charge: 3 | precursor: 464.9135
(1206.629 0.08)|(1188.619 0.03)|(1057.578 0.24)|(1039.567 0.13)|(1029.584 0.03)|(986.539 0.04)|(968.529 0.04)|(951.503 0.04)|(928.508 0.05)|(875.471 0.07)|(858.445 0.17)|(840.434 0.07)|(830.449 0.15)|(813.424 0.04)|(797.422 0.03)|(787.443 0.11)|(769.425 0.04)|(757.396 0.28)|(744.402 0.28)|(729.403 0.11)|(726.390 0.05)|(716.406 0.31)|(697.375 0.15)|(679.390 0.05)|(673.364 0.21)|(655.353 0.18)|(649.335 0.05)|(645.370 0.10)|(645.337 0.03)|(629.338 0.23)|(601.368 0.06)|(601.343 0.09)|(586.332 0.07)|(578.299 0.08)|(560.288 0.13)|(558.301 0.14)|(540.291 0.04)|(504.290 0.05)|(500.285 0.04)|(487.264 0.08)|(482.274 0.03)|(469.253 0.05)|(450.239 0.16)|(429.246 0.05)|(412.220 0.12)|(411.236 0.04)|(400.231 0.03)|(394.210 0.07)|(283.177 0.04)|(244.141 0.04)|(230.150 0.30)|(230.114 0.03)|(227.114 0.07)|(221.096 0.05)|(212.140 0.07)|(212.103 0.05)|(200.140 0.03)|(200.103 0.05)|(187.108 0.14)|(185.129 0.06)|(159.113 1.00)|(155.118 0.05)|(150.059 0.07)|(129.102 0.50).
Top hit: SVSRVGSAAQTKAM
Probability: 98%
Next best: nothing close
PTMs: none
Elemental formula: C56H101N19O20S
Monoisotopic mass: 1391.7191 Da
Bonds covered: 8 of 13
Protein match: ATP synthase subunit alpha, mitochondrial (atp-1, Q9XXK1)
Residues: 398-411
Taxon: Caenorhabditis elegans
Residues the ladder does not order: S1-V2, S3-G6, T11-K12
Marked peaks: 150.06 [y1]; 159.11 [a2]; 187.11 [b2]; 212.10 [internal-SAA-H2O]; 221.10 [y2]; 230.11 [internal-SAA]; 400.23 [internal-SRVG]; 429.25 [internal-AQTK]; 450.24 [y4]; 560.29 [y5-H2O]; 578.30 [y5]; 586.33 [b6]; 645.37 [a7]; 649.34 [y6]; 655.35 [b7-H2O]; 673.36 [b7]; 716.41 [a8]; 726.39 [b8-H2O]; 744.40 [b8]; 797.42 [b9-H2O]; 1188.62 [y12-H2O]; 1206.63 [y12]

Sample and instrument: This one is from Caenorhabditis elegans. Conditions of this sample: strain: syp-4::ha(ie29); gfp::cosa-1(meIs8); genotype: HA-tagged SYP-4, GFP-tagged COSA-1; material: meiotic nuclei from germline; time: young adult (48 hours after L1); medium: peptone-enriched nematode growth medium with E. coli OP50; treatment: bait: anti-HA antibody (SYP-4::HA); extract: anti-HA immunoprecipitation, in-gel digestion. Enzyme used for proteolysis: chymotrypsin.